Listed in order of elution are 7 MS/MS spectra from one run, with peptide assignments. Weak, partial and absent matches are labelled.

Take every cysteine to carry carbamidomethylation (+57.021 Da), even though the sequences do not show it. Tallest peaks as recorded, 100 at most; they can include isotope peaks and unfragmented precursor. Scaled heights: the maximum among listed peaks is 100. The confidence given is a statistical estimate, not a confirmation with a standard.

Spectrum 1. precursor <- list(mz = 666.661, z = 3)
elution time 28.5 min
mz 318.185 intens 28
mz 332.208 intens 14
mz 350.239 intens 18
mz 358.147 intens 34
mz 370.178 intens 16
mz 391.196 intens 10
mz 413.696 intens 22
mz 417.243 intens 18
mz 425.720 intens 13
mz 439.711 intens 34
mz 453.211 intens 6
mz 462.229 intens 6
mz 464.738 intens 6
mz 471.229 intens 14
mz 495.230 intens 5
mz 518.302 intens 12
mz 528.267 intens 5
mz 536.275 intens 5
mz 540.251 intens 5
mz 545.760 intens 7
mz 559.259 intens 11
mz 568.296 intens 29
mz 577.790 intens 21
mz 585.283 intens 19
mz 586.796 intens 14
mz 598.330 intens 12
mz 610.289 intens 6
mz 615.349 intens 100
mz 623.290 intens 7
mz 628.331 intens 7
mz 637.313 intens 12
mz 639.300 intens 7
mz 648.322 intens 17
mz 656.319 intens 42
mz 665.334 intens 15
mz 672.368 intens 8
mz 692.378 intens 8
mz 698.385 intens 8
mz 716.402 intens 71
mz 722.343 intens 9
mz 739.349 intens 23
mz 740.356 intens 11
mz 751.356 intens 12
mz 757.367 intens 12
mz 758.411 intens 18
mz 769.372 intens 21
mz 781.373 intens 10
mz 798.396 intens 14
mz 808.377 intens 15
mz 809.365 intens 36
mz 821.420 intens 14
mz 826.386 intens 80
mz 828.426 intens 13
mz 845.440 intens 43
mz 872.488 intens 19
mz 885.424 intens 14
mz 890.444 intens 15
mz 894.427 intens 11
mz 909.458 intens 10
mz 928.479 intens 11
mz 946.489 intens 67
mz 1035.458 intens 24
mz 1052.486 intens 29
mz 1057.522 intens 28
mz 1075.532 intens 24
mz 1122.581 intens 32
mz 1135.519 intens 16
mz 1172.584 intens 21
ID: HVLW(+31.99)SNGPETETPTVGNK, fairly confident, 90%
Bonds covered: 10 of 17
Measured neutral mass: 1996.961 Da
Fragment ions:
332.208  b3-H2O
413.696  b7 2+
417.243  y4
462.229  b8 2+
464.738  y9-H2O 2+
518.302  y5
568.296  b4
577.790  y11-H2O 2+
586.796  y11 2+
598.330  y6-NH3
615.349  y6
637.313  b5-H2O
698.385  y7-H2O
716.402  y7
751.356  b6-H2O
769.372  b6
798.396  a7
808.377  b7-H2O
809.365  b7-NH3
826.386  b7
845.440  y8
928.479  y9-H2O
946.489  y9
1035.458  b9-NH3
1052.486  b9
1057.522  y10-H2O
1075.532  y10
1135.519  b10-H2O
1172.584  y11

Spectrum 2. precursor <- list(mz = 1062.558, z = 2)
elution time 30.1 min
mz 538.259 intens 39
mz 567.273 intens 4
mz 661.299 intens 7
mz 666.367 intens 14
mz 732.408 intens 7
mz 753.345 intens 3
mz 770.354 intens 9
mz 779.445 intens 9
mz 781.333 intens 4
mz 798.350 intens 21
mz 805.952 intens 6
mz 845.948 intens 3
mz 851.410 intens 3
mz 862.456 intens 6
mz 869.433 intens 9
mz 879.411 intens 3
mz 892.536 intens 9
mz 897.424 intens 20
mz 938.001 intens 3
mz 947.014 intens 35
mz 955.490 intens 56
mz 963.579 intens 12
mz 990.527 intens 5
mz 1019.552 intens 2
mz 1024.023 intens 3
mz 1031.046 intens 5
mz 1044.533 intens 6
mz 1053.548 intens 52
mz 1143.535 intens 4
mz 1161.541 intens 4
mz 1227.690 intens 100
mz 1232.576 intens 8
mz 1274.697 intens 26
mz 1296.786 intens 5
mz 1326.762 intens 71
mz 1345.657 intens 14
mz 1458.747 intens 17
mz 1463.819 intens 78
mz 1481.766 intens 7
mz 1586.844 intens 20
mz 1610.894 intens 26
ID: SGSPANFHVYTALLKPHER, confident, 99%
Bonds covered: 11 of 18
Measured neutral mass: 2123.101 Da
Specificity: one end was not made by the enzyme
Fragment ions:
567.273  int(PANFH)
661.299  b7
666.367  y5
732.408  y12 2+
779.445  y6
781.333  b8-NH3
798.350  b8
805.952  y13 2+
869.433  a9
879.411  b9-H2O
892.536  y7
897.424  b9
938.001  y16-H2O 2+
947.014  y16 2+
963.579  y8
990.527  y17 2+
1053.548  parent-H2O 2+
1143.535  b11-H2O
1161.541  b11
1227.690  y10
1232.576  b12
1326.762  y11
1345.657  b13
1458.747  b14
1463.819  y12
1586.844  b15
1610.894  y13

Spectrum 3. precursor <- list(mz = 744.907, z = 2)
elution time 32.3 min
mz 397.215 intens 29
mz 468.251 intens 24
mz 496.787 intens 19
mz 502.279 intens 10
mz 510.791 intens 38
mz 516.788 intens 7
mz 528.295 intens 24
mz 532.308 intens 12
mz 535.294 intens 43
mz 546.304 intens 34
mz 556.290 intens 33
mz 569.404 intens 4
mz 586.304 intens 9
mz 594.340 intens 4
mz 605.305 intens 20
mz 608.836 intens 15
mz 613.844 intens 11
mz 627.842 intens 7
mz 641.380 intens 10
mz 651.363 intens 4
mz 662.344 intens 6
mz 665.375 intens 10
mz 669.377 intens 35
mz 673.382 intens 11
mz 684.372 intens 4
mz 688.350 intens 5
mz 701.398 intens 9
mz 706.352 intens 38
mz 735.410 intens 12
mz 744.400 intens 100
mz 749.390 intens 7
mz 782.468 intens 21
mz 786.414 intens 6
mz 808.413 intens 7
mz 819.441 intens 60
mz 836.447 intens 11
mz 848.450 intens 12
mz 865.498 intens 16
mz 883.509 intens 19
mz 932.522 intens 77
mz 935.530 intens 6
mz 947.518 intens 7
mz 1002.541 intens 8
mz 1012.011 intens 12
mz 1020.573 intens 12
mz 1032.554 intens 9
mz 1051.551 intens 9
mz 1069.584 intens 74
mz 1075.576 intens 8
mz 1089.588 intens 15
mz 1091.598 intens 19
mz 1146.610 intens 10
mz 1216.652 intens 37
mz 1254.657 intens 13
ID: SALFHLITHAYSK selected as M+1, confident, 99%
Bonds covered: 10 of 12
Protein: NAD(P)H-quinone oxidoreductase subunit 5, chloroplastic (ndhF, P56752)
Measured neutral mass: 1487.799 Da (M+1 peak)
Fragment ions:
397.215  y3
468.251  y4
510.791  b9 2+
528.295  a5
535.294  y9 2+
546.304  b10 2+
556.290  b5
605.305  y5
608.836  y10 2+
627.842  b11 2+
641.380  a6
651.363  b6-H2O
662.344  b12-H2O 2+
665.375  y11 2+
669.377  b6
688.350  y6-H2O
706.352  y6
735.410  parent-H2O 2+
782.468  b7
819.441  y7
865.498  b8-H2O
883.509  b8
932.522  y8
1002.541  b9-H2O
1020.573  b9
1051.551  y9-H2O
1069.584  y9
1091.598  b10
1216.652  y10
1254.657  b11

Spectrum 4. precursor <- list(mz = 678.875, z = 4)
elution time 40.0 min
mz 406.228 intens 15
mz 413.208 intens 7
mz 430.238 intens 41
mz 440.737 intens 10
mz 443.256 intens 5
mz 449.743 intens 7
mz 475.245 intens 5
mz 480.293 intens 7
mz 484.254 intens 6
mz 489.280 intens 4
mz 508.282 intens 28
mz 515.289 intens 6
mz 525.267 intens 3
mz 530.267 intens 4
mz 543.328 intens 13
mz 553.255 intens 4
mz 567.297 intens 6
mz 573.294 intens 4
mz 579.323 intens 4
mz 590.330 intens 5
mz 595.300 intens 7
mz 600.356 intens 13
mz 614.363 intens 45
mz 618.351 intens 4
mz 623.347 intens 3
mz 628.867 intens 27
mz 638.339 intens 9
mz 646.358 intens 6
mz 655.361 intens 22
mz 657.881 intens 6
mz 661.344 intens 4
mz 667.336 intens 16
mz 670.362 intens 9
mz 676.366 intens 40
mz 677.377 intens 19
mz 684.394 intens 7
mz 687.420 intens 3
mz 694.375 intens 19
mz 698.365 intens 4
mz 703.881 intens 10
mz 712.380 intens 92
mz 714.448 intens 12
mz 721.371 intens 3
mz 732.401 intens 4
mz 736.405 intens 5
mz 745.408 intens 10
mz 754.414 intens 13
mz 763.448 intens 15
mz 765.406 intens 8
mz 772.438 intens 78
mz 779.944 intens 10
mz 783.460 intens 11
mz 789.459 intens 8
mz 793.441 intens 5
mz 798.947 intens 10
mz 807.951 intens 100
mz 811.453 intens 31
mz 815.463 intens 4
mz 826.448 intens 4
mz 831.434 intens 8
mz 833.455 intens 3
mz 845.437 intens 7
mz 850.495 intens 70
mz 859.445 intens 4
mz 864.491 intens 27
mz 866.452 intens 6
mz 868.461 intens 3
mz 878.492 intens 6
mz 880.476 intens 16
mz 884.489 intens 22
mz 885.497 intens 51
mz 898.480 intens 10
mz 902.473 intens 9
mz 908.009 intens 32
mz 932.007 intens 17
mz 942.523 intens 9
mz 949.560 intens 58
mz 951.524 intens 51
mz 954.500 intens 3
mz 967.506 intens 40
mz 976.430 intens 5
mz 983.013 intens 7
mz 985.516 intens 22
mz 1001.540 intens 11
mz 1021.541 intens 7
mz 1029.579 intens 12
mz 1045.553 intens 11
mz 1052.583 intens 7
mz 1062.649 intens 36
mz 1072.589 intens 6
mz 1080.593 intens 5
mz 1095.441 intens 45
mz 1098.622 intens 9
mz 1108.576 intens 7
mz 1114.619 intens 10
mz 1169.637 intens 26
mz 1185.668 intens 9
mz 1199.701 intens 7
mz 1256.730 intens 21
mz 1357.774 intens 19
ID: HLSGLFGVSSLAWTGHLVHVAIPASR, confident, 99%
Bonds covered: 16 of 25
Measured neutral mass: 2711.471 Da
Specificity: one end was not made by the enzyme
Fragment ions:
406.228  b8 2+
430.238  y4
440.737  b9-H2O 2+
449.743  b9 2+
484.254  b10-H2O 2+
515.289  y14 3+
543.328  y5
600.356  y11 2+
614.363  y6
628.867  y12 2+
655.361  b6
694.375  b7-H2O
712.380  b7
772.438  y14 2+
793.441  b8-H2O
798.947  y15-H2O 2+
807.951  y15 2+
811.453  b8
850.495  y8
864.491  y16 2+
880.476  b9-H2O
898.480  b9
908.009  y17 2+
932.007  b18 2+
942.523  y18-H2O 2+
949.560  y9
951.524  y18 2+
967.506  b10-H2O
985.516  b10
1029.579  y20 2+
1062.649  y10
1080.593  b11-H2O
1169.637  b12
1199.701  y11
1256.730  y12
1357.774  y13

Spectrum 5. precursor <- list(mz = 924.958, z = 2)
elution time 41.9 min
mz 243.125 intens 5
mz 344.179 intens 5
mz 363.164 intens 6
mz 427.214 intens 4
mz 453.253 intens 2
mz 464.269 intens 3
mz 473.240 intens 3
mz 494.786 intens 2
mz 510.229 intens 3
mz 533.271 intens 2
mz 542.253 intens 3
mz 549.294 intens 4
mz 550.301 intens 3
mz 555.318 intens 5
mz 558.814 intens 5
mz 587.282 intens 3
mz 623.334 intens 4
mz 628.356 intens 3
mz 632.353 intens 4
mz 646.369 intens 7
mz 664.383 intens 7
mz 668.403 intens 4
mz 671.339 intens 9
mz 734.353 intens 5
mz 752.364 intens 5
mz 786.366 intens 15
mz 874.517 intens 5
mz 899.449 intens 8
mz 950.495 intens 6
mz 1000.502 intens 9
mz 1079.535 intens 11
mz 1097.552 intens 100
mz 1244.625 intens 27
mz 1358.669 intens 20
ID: EITFNFPTIDKLD(-18.01)GQE, tentative, 60%; EITFNFPTIDKLDGQE(-18.01), doubtful, 15%; EITFNFPTID(-18.01)KLDGQE, doubtful, 5%
Localization is not certain.
Protein: Ribulose bisphosphate carboxylase large chain (rbcL, O03042)
Measured neutral mass: 1847.901 Da
Fragment ions (first sequence):
344.179  b3
473.240  b4-H2O
555.318  int(PTIDK)
587.282  b5-H2O
668.403  int(PTIDKL)
671.339  y6
734.353  b6-H2O
752.364  b6
786.366  y7
899.449  y8
1000.502  y9
1079.535  y10-H2O
1097.552  y10
1244.625  y11
1358.669  y12

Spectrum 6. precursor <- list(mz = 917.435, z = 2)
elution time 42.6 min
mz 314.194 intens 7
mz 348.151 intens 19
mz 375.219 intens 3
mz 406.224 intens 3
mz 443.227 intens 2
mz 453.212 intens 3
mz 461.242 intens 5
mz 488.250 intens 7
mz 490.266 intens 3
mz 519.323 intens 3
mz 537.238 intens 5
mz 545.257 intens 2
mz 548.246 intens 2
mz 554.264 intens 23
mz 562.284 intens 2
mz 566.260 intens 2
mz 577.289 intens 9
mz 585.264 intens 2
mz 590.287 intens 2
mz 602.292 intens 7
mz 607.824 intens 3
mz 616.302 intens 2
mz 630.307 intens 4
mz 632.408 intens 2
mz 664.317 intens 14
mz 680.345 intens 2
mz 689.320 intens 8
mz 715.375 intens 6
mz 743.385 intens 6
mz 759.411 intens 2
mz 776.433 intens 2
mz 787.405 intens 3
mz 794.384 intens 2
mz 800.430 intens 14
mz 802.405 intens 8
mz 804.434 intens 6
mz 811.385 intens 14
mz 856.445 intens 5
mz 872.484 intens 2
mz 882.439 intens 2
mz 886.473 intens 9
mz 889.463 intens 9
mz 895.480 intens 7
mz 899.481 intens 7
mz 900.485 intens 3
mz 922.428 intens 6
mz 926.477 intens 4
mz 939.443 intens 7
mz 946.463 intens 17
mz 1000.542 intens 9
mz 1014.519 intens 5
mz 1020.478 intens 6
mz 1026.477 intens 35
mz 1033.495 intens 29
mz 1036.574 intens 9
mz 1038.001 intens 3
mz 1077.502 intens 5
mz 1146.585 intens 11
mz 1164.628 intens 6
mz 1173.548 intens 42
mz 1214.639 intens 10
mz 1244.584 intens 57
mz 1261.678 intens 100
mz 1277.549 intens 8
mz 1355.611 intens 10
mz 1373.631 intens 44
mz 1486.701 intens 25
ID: FAELEAFSQFSSDLDK, confident, 99%
Bonds covered: 10 of 15
Protein: ATP synthase subunit alpha, chloroplastic (atpA, P56757)
Measured neutral mass: 1832.855 Da
Specificity: one end was not made by the enzyme
Fragment ions:
348.151  b3
375.219  y3
443.227  b4-H2O
461.242  b4
577.289  y5
590.287  b5
664.317  y6
811.385  y7
922.428  y8-NH3
939.443  y8
1026.477  y9
1173.548  y10
1244.584  y11
1355.611  y12-H2O
1373.631  y12
1486.701  y13

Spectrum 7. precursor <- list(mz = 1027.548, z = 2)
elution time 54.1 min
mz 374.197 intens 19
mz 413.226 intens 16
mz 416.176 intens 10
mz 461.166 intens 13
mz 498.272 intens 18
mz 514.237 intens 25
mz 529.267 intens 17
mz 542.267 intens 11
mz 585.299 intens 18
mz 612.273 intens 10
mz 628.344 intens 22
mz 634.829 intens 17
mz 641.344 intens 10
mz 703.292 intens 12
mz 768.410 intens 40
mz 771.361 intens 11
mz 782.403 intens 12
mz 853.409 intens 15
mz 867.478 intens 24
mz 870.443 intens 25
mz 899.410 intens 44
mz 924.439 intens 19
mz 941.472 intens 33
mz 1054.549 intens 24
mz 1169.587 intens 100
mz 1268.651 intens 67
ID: VLDSNVNQALDVLADILQN, fairly confident, 90%
Bonds covered: 8 of 18
Measured neutral mass: 2053.081 Da
Specificity: one end was not made by the enzyme
Fragment ions:
374.197  y3
416.176  int(DSNV)
529.267  b5
585.299  y5-NH3
628.344  b6
768.410  y7-H2O
853.409  b8-NH3
867.478  y8-H2O
870.443  b8
924.439  b9-NH3
941.472  b9
1054.549  b10
1169.587  b11
1268.651  b12

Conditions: Origin (species): Arabidopsis thaliana. Recorded for this sample: strain: Col-0; time: 2.5 weeks growth; medium: soil, 16 hour photoperiod. Proteolytic enzyme: trypsin. Tandem mass spectra were obtained on Q Exactive.